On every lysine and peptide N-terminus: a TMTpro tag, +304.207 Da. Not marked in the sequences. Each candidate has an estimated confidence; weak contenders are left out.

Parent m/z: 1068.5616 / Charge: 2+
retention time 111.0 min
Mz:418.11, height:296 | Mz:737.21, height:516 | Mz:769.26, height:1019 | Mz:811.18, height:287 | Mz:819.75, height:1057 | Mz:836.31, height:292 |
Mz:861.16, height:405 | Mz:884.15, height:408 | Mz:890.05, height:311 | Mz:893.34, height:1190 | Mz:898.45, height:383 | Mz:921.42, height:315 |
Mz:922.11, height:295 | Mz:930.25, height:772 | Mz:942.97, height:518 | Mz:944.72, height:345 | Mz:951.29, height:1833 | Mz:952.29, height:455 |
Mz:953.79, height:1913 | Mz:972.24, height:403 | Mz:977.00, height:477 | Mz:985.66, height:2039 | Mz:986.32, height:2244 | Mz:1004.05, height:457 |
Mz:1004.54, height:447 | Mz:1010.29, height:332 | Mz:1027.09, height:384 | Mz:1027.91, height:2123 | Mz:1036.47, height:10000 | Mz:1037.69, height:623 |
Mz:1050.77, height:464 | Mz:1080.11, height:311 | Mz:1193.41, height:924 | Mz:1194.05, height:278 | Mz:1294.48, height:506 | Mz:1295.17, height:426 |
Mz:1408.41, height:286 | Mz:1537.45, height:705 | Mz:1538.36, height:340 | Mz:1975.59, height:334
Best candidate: KVDEITNETM[Oxidation]GQF
Confidence: 99%
Alternatives: none close
Calculated mass: 2135.1066 Da
Bonds covered: 10 of 12
Observed mass: 2135.109 Da
Cleavage: one end was not made by the enzyme
Fragment matches: y8 = 942.97, b1 = 737.21, b2 = 836.31, b3 = 951.29, b5 = 1193.41, b6 = 1294.48, b7 = 1408.41, b8 = 1537.45, b8^2 = 769.26, b9^2 = 819.75, b10^2 = 893.34, b12^2 = 986.32, b3 iso1 = 952.29, b8 iso1 = 1538.36

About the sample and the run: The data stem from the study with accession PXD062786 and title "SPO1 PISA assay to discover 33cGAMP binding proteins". The sample was taken from Bacillus phage SPO1. Recorded for this sample: material: phage-infected cell lysate; extract: soluble protein after heat treatment (PISA); multiplexed conditions: buffer control, 3′3′-cGAMP 200 µM, 3′3′-cGG 200 µM; heat gradient 48–58 °C. The peptides result from digestion with trypsin. The instrument was Orbitrap Eclipse, and the fragmentation method was CID. Fragment m/z values are accurate only to about 0.5.